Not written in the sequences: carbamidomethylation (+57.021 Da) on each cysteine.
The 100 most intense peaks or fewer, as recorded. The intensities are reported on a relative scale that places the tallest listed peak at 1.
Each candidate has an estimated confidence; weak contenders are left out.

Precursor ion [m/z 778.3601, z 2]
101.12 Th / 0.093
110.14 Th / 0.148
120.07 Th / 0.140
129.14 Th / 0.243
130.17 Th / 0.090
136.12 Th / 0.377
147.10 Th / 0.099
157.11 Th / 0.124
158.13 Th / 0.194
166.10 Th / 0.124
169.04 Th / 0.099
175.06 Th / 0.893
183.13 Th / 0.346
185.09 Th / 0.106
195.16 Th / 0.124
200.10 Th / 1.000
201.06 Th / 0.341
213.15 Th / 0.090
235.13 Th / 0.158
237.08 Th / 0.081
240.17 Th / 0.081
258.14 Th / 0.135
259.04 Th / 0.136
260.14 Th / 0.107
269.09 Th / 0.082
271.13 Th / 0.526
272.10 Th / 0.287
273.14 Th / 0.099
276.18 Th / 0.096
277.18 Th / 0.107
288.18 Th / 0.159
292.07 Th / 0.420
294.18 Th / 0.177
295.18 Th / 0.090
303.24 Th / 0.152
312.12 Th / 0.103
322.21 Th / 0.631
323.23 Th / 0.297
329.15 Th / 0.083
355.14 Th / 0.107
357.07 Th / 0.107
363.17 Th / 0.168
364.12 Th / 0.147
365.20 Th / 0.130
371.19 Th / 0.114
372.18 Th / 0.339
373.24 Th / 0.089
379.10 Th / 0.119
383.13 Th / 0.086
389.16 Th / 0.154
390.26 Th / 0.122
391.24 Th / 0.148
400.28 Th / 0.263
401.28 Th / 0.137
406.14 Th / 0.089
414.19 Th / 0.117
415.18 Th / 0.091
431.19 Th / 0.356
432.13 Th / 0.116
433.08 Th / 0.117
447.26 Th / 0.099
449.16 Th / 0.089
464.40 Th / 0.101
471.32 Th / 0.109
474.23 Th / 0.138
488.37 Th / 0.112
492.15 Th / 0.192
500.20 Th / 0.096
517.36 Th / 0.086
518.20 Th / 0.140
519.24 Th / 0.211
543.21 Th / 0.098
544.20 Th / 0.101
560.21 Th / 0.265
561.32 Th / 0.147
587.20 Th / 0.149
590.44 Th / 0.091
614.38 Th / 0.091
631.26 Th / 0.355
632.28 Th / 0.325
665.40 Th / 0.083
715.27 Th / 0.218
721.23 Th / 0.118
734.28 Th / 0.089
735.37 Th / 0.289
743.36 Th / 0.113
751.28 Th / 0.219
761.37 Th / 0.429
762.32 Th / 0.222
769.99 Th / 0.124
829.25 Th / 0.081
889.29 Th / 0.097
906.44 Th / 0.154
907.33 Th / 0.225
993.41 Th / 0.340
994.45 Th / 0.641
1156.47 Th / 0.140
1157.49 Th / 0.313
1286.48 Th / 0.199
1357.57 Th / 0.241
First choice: AQAEYSQFAEQQR
How sure: confident
Modifications: none | Elemental formula: C66H98N20O24 | Bond coverage: 10 of 12 | Observed mass: 1554.706 Da | Order not shown by the fragments: A1-Q2, Q7-F8
Fragment ions:
| m/z | ion |
|---|---|
| 120.07 | imm F |
| 136.12 | imm Y |
| 157.11 | y1-H2O |
| 175.06 | y1 |
| 200.10 | b2 |
| 271.13 | b3 |
| 303.24 | y2 |
| 372.18 | a4 |
| 383.13 | b4-NH3 |
| 400.28 | b4 |
| 414.19 | y3-NH3 |
| 431.19 | y3 |
| 432.13 | y3 isotope |
| 543.21 | y4-NH3 |
| 560.21 | y4 |
| 631.26 | y5 |
| 906.44 | y7 |
| 907.33 | b8-H2O |
| 993.41 | y8 |
| 1156.47 | y9 |

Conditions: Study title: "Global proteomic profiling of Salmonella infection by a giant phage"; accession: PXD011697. The analysed material came from Salmonella phage SPN3US. The sample: material: cells; medium: M9CA medium with glucose. Enzyme used for proteolysis: trypsin. Acquisition instrument: Orbitrap Fusion Lumos. Expect fragment mass errors of up to 0.5 m/z.